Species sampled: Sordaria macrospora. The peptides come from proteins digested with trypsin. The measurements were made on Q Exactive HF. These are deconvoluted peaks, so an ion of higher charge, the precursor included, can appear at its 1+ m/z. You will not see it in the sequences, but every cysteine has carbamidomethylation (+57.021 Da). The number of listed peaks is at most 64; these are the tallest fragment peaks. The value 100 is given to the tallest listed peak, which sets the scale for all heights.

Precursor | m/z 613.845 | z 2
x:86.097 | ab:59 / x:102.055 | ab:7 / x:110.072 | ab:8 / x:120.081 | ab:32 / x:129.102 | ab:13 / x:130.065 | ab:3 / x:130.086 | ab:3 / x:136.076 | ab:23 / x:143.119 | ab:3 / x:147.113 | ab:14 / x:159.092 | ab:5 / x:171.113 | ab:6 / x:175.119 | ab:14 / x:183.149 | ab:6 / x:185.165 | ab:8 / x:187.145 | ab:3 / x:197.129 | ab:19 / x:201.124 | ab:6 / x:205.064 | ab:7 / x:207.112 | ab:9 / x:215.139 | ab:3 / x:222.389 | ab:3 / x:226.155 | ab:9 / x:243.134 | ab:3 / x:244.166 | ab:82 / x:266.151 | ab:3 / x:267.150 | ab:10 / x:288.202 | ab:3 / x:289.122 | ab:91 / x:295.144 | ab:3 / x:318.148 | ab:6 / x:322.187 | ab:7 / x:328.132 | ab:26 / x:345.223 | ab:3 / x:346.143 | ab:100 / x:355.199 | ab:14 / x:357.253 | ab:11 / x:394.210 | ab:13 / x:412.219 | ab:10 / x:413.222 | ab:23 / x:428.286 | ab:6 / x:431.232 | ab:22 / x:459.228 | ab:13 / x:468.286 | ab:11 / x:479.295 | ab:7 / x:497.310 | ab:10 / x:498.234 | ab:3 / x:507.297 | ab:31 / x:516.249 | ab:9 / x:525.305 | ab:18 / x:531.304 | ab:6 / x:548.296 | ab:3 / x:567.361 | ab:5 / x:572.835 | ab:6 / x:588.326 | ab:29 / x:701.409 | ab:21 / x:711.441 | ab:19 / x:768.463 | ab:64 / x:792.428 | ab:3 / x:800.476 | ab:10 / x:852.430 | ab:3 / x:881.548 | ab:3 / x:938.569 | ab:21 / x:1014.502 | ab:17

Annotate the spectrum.
147.113 y1 +K
244.166 y2 +P
357.253 y3 +I
428.286 y4 +A
711.441 y7 +PSV
768.463 y8 +G
881.548 y9 +I
938.569 y10 +G
289.122 b2 +[+27.9949]-IM[+15.9949]
346.143 b3 +G
459.228 b4 +I
516.249 b5 +G
129.102 y1-H2O
130.086 y1-NH3
226.155 y2-H2O
328.132 b3-H2O
498.234 b5-H2O
852.430 b9-H2O
318.148 a3
431.232 a4
143.119 int GI-CO
171.113 int GI
205.064 int M[+15.9949]G
355.199 int IGPS
468.286 int PSVAI
86.097 imm(L/I)

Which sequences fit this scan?
[+27.9949]-IM[+15.9949]GIGPSVAIPK
Confidence: 0.90

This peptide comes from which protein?
3-ketoacyl-CoA thiolase (SMACR_07268, A0A8S8ZS70), residues 309 to 320.

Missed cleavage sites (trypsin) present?
No, none.